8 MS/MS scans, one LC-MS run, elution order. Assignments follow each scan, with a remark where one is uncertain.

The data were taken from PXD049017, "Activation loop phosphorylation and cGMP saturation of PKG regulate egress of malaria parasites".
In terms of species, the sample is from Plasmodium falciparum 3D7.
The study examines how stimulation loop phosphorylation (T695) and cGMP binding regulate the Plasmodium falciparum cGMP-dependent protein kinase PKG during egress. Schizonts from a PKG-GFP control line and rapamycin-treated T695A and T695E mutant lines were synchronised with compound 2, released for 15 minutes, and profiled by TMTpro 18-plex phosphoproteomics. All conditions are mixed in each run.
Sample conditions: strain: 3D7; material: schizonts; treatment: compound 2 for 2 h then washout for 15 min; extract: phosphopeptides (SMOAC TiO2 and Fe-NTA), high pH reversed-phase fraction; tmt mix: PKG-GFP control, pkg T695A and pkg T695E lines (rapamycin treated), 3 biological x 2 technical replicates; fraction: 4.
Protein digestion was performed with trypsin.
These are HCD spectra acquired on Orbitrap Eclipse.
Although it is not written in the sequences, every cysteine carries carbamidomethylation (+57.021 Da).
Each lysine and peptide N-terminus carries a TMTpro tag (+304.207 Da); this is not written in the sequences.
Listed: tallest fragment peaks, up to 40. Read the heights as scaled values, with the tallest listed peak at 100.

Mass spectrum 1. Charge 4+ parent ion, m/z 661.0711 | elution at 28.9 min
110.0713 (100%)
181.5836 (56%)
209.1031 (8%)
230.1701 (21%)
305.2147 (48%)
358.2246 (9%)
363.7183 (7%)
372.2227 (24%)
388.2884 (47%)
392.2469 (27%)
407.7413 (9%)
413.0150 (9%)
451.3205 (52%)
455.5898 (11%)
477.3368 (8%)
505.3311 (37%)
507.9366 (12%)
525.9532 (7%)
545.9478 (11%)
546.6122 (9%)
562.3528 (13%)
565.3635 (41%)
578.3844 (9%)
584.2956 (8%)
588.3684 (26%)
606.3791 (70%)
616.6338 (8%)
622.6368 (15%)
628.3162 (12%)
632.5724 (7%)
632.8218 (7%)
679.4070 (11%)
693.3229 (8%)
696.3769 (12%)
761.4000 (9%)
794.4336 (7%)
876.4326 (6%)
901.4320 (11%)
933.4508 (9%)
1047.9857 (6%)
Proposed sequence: SLTHANSRT[Phospho]HENN[Deamidated]DNNK
P(correct): 0.35
Alternative assignments: SLTHANSRT[Phospho]HEN[Deamidated]NDNNK (0.25); SLTHANS[Phospho]RTHENNDNNK via the M+1 peak (0.15); SLTHANSRT[Phospho]HENNDNNK via the M+1 peak (0.05)
From protein: Protein CINCH (PF3D7_0407800, Q9U0K8)
Peak assignments for the leading candidate: 110.0713 -> imm(H), 209.1031 -> internal HA, 305.2147 -> whole tag, 372.2227 -> b4^2, 392.2469 -> b1, 407.7413 -> b5^2, 451.3205 -> y1, 477.3368 -> a2, 505.3311 -> b2, 565.3635 -> y2, 578.3844 -> a3, 588.3684 -> b3-H2O, 606.3791 -> b3, 679.4070 -> y3, 696.3769 -> b10-H3PO4^2, 794.4336 -> y4

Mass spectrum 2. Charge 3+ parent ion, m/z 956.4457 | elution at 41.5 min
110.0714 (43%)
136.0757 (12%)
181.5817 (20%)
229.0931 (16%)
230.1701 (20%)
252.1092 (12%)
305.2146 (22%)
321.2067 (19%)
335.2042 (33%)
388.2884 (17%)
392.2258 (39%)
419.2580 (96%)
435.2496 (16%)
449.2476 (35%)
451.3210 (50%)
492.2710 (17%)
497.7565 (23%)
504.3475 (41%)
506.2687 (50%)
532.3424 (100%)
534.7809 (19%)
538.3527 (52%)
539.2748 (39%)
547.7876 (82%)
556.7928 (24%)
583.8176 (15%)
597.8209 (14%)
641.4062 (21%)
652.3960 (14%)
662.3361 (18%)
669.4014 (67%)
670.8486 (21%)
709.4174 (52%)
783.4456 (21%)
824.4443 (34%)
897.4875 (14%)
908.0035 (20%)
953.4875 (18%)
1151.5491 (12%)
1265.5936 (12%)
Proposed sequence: NIHNNNTVEYNS[Phospho]EEDGNSK via the M+1 peak
P(correct): 0.95
Molecular formula: C103[13C]14H183N30[15N]4O47P
From protein: Uncharacterized protein (PF3D7_1313500, Q8IEH8)
Peak assignments: 110.0714 -> imm(H), 136.0757 -> imm(Y), 229.0931 -> internal NN, 252.1092 -> internal HN, 305.2146 -> whole tag, 335.2042 -> b3^2, 392.2258 -> b4^2, 419.2580 -> b1, 449.2476 -> b5^2, 451.3210 -> y1, 497.7565 -> b6-NH3^2, 504.3475 -> a2, 506.2687 -> b6^2, 532.3424 -> b2, 538.3527 -> y2, 547.7876 -> b7-H2O^2, 556.7928 -> b7^2, 641.4062 -> a3, 652.3960 -> y3, 662.3361 -> b9-NH3^2, 669.4014 -> b3, 670.8486 -> b9^2, 709.4174 -> y4, 783.4456 -> b4, 824.4443 -> y5, 897.4875 -> b5, 953.4875 -> y6, 1151.5491 -> y8-H3PO4, 1265.5936 -> y9-H3PO4

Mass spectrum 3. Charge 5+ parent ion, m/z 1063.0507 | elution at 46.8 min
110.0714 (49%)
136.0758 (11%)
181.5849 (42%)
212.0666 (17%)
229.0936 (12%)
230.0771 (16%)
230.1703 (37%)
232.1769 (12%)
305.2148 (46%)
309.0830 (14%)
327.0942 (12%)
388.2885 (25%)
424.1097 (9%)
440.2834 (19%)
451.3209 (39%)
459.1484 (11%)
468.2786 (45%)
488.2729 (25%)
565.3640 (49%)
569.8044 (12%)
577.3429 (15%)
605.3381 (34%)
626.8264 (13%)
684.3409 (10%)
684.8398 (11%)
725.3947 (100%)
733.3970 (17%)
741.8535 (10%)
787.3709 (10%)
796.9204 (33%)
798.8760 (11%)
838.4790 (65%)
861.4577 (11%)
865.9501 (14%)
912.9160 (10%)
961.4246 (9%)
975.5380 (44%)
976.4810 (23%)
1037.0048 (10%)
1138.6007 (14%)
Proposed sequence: YHQQDKS[Phospho]DHNNDGDNNNDDNNNDNNNNDDNYHLCNK via the M+1 peak
P(correct): 0.35
Alternative assignments: YHQQDKS[Phospho]DHNNDGDNNNDDNNNDN[Deamidated]NNNDDNYHLCNK (0.10); YHQQDKS[Phospho]DHNNDGDNNNDDNNNDNNN[Deamidated]NDDNYHLCNK (0.05); YHQQDKS[Phospho]DHNNDGDNNNDDN[Deamidated]NNDNNNNDDNYHLCNK (0.05)
Deamidation and a 13C precursor both add about 1 Da.
Peak assignments for the leading candidate: 110.0714 -> imm(H), 136.0758 -> imm(Y), 229.0936 -> internal NN, 230.0771 -> internal ND, 305.2148 -> whole tag, 440.2834 -> a1, 451.3209 -> y1, 459.1484 -> internal NNDD, 468.2786 -> b1, 488.2729 -> y5^2, 565.3640 -> y2, 569.8044 -> y6^2, 577.3429 -> a2, 605.3381 -> b2, 626.8264 -> y7^2, 684.3409 -> y8^2, 684.8398 -> y8^2 isotope, 725.3947 -> y3, 733.3970 -> b3, 741.8535 -> y9^2, 796.9204 -> b8-H3PO4^2, 798.8760 -> y10^2, 838.4790 -> y4, 861.4577 -> b4, 912.9160 -> y12^2, 961.4246 -> y13-NH3^2, 975.5380 -> y5, 976.4810 -> b5, 1037.0048 -> b12-H3PO4^2, 1138.6007 -> y6

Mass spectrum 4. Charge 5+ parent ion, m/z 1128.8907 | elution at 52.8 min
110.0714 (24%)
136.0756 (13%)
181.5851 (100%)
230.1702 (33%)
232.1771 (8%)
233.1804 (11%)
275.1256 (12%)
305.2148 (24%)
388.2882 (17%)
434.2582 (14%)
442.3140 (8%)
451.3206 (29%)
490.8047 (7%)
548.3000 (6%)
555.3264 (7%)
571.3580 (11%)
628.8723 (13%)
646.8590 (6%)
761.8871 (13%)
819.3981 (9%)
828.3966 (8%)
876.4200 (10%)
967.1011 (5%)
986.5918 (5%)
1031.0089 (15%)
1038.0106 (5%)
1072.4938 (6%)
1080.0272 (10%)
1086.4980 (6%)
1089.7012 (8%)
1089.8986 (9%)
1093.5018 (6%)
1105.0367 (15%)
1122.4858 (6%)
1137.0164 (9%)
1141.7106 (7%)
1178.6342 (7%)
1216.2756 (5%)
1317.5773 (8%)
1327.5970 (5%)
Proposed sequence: ENKENS[Phospho]DDDNYNNEIYS[Phospho]DNDHHHNDDNQNDDEEKK via the M+1 peak
P(correct): 0.50
Alternative assignments: ENKENS[Phospho]DDDNYNNEIY[Phospho]SDNDHHHNDDNQNDDEEKK via the M+1 peak (0.25); ENKENS[Phospho]DDDNY[Phospho]NNEIYSDNDHHHNDDNQNDDEEKK via the M+1 peak (0.10)
Positional isomers that this scan does not fully resolve.
From protein: RAVE complex protein Rav1 C-terminal domain-containing protein (PF3D7_0804500, A0A143ZZV5)
Peak assignments for the leading candidate: 110.0714 -> imm(H), 136.0756 -> imm(Y), 305.2148 -> whole tag, 434.2582 -> b1, 442.3140 -> y2^2, 451.3206 -> y1, 490.8047 -> b3^2, 548.3000 -> b2, 555.3264 -> b4^2, 571.3580 -> y4^2, 628.8723 -> y5^2, 646.8590 -> b6-H3PO4^2, 761.8871 -> b8-H3PO4^2, 819.3981 -> b9-H3PO4^2, 828.3966 -> y15^3, 876.4200 -> b10-H3PO4^2, 1105.0367 -> y13^2, 1141.7106 -> y4

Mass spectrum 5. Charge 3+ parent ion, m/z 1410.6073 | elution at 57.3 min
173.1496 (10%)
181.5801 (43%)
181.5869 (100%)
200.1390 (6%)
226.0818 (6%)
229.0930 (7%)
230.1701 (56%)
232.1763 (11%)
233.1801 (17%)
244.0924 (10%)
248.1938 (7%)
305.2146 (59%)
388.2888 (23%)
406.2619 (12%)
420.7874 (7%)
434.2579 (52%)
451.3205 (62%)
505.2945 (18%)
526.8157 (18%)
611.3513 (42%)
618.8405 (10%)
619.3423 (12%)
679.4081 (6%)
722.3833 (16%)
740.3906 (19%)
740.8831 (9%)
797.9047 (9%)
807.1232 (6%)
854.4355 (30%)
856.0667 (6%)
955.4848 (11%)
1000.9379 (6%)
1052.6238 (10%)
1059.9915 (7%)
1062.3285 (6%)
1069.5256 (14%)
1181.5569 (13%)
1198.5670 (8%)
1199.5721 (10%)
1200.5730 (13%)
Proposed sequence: EAKDS[Phospho]DENNNS[Phospho]SSNNNGEENIENTNECK via the M+1 peak
P(correct): 0.20
Alternative assignments: EAKDS[Phospho]DENNNSS[Phospho]SNNNGEENIENTNECK via the M+1 peak (0.20); EAKDS[Phospho]DENNNSSS[Phospho]NNNGEENIENTNECK via the M+1 peak (0.20); EAKDS[Phospho]DENNNS[Phospho]SSNNN[Deamidated]GEENIENTNECK (0.05)
Peak assignments for the leading candidate: 226.0818 -> internal EN-H2O, 229.0930 -> internal NN, 244.0924 -> internal EN, 305.2146 -> whole tag, 406.2619 -> a1, 434.2579 -> b1, 451.3205 -> y1, 505.2945 -> b2, 526.8157 -> b4^2, 611.3513 -> y2, 618.8405 -> b6-H3PO4^2, 619.3423 -> b6-H3PO4^2 isotope, 722.3833 -> y3-H2O, 740.3906 -> y3, 854.4355 -> y4, 955.4848 -> y5, 1052.6238 -> b4, 1069.5256 -> y6, 1198.5670 -> y7, 1199.5721 -> y7 isotope, 1200.5730 -> y7 2nd isotope

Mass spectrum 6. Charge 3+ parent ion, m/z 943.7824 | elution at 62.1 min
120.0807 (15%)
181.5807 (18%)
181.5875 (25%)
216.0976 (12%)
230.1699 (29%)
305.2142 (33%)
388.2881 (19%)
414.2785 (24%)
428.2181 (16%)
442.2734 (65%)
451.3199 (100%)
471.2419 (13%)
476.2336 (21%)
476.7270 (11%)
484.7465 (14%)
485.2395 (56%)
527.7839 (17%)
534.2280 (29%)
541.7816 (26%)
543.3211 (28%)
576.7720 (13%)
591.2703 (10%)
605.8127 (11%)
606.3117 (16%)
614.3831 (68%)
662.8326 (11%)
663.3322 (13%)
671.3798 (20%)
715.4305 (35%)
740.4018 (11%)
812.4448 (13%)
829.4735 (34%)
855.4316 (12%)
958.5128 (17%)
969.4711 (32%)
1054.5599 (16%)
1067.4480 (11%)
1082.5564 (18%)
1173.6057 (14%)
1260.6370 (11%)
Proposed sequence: HTQS[Phospho]N[Deamidated]NIQNFSSQENTYK
P(correct): 0.85
Molecular formula: C105[13C]14H184N29[15N]4O44P
From protein: Malaria antigen (PF3D7_1325400, Q8IE65)
Peak assignments: 120.0807 -> imm(F), 216.0976 -> internal SQ, 305.2142 -> whole tag, 414.2785 -> a1, 428.2181 -> b5-H3PO4^2, 442.2734 -> b1, 451.3199 -> y1, 485.2395 -> b6-H3PO4^2, 534.2280 -> b6^2, 541.7816 -> b7-H3PO4^2, 543.3211 -> b2, 605.8127 -> b8-H3PO4^2, 614.3831 -> y2, 662.8326 -> b9-H3PO4^2, 663.3322 -> b9-H3PO4^2 isotope, 671.3798 -> b3, 715.4305 -> y3, 740.4018 -> b4-H3PO4, 812.4448 -> y4-NH3, 829.4735 -> y4, 855.4316 -> b5-H3PO4, 958.5128 -> y5, 969.4711 -> b6-H3PO4, 1067.4480 -> b6, 1082.5564 -> b7-H3PO4, 1173.6057 -> y7, 1260.6370 -> y8

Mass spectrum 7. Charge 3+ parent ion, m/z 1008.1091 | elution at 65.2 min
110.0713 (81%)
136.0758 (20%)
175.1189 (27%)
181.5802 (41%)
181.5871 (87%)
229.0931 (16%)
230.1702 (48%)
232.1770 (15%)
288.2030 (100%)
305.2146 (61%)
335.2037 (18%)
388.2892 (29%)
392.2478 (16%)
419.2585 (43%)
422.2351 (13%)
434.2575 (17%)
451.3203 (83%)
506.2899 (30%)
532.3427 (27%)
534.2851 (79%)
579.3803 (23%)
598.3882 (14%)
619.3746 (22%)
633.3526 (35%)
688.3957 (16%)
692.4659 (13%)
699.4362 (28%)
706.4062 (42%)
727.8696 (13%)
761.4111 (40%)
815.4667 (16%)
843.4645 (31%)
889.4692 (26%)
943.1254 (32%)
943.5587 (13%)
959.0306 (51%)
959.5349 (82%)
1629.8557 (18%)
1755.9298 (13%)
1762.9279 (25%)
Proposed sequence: SNISHINNCHYS[Phospho]DS[Phospho]NDTFK via the M+1 peak
P(correct): 0.35
Alternative assignments: SNISHINNCHY[Phospho]S[Phospho]DSNDTFK via the M+1 peak (0.30); SNISHINNCHY[Phospho]SDS[Phospho]NDTFK via the M+1 peak (0.25)
Positional isomers that this scan does not fully resolve.
From protein: TOG domain-containing protein (PF3D7_1322200, A0A5K1K9E8)
Peak assignments for the leading candidate: 110.0713 -> imm(H), 136.0758 -> imm(Y), 305.2146 -> whole tag, 392.2478 -> b1, 422.2351 -> b5^2, 451.3203 -> y1, 506.2899 -> b2, 598.3882 -> y2, 619.3746 -> b3, 688.3957 -> b4-H2O, 699.4362 -> y3, 706.4062 -> b4, 815.4667 -> a5, 843.4645 -> b5

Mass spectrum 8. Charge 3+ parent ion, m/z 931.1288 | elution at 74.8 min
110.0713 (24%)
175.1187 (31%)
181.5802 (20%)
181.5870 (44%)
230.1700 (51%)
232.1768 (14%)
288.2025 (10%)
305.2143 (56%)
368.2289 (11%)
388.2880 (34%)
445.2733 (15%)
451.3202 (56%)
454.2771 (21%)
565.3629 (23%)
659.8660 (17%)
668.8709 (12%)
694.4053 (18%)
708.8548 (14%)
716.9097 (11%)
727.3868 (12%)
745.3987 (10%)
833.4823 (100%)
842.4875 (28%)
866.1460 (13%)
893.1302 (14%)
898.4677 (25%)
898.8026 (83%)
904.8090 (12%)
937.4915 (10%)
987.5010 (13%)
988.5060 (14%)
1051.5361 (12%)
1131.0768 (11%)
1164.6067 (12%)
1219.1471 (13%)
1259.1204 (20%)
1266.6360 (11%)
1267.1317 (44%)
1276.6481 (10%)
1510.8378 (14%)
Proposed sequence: EVSRETISTES[Phospho]TVTQNVCPLR via the M+1 peak
P(correct): 0.15
Alternative assignments: EVS[Phospho]RETISTESTVTQNVCPLR via the M+1 peak (0.15); EVSRETISTEST[Phospho]VTQNVCPLR via the M+1 peak (0.10); EVSRETIS[Phospho]TESTVTQNVCPLR via the M+1 peak (0.10)
Positional isomers that this scan does not fully resolve.
Peak assignments for the leading candidate: 175.1187 -> y1, 288.2025 -> y2, 305.2143 -> whole tag, 368.2289 -> y3-NH3, 987.5010 -> y8, 988.5060 -> y8 isotope